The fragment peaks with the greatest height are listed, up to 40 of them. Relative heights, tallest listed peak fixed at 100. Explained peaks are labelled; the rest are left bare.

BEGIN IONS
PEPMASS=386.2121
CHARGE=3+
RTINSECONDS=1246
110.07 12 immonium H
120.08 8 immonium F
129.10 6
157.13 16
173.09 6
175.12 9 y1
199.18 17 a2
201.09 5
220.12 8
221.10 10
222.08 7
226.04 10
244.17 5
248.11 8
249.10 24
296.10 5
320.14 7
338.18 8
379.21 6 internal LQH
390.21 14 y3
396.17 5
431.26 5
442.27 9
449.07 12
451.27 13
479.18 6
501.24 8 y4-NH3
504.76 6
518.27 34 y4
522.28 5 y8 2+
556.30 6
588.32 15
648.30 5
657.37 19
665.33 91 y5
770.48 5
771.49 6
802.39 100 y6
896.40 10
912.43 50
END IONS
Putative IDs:
* LLQHFQTNR	99%
Chemical formula: C51H81N17O14
Calculated monoisotopic mass: 1155.6149 Da
Bonds covered: 6 of 8
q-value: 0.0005
Taxon: Drosophila melanogaster
Measured neutral mass: 1155.614 Da
Residues the ladder does not order: L2-Q3, T7-N8

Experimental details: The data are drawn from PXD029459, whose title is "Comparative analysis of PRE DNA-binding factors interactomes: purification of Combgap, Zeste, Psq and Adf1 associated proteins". Material from Drosophila melanogaster was analysed. Recorded for this sample: strain: S2 cells; material: nuclear extract; extract: immunoprecipitation eluate. Proteins were subjected to digestion with trypsin. Instrument of acquisition: Orbitrap Fusion Lumos.